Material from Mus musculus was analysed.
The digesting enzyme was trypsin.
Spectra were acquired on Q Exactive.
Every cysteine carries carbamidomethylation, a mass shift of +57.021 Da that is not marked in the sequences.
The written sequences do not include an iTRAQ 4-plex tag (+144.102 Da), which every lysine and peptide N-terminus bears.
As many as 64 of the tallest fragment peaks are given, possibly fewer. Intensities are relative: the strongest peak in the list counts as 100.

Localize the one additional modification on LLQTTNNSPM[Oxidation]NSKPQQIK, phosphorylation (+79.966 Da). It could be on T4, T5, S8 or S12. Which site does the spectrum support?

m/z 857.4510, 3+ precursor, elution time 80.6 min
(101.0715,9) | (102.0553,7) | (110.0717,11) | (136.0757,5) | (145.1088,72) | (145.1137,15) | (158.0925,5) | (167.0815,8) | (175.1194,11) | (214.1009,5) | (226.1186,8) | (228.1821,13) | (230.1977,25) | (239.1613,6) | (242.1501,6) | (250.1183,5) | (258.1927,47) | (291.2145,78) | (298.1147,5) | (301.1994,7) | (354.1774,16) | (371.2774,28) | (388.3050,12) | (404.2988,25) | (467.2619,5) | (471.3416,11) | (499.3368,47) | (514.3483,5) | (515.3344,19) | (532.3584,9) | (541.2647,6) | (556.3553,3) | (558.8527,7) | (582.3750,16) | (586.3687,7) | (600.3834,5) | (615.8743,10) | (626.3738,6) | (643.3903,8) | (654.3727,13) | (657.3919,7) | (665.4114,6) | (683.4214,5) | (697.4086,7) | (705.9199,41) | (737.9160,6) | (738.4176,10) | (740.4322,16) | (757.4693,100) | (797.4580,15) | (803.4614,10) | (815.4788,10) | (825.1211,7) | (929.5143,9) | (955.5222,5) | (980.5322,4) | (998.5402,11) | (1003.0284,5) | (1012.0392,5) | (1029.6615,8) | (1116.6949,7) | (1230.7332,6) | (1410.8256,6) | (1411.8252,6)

Ion evidence (b6 at 815.4788 and b7 at 929.5143) fits S8, not T5. ion(s): b4 at 600.3834, b6 at 815.4788 and b7 at 929.5143 | fits: S8 | does not fit: T4. S8 accounts for y7++ at 558.8527, y8++ at 615.8743 and y7 at 1116.6949, which S12 cannot do. LLQTTNNS[Phospho]PM[Oxidation]NSKPQQIK, with S8 as the site.

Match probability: 0.99
Assignments:
mz,ion
101.0715,Q immonium
145.1088,intact tag
226.1186,internal-PQ
230.1977,a1
242.1501,internal-LQ
258.1927,b1
291.2145,y1
354.1774,internal-PQQ
371.2774,b2
404.2988,y2
467.2619,internal-PQQI
471.3416,a3
499.3368,b3
514.3483,y3-H2O
515.3344,y6++
532.3584,y3
558.8527,y7++
582.3750,b4-H2O
600.3834,b4
615.8743,y8++
626.3738,internal-KPQQ
643.3903,y4-NH3
683.4214,b5-H2O
705.9199,y10-CH4SO++
737.9160,y10++
738.4176,y10++ iso1
740.4322,y5-NH3
757.4693,y5
797.4580,b6-H2O
815.4788,b6
929.5143,b7
998.5402,b8-H3PO4
1029.6615,y6
1116.6949,y7
1230.7332,y8
1410.8256,y10-CH4SO
1411.8252,y10-CH4SO iso1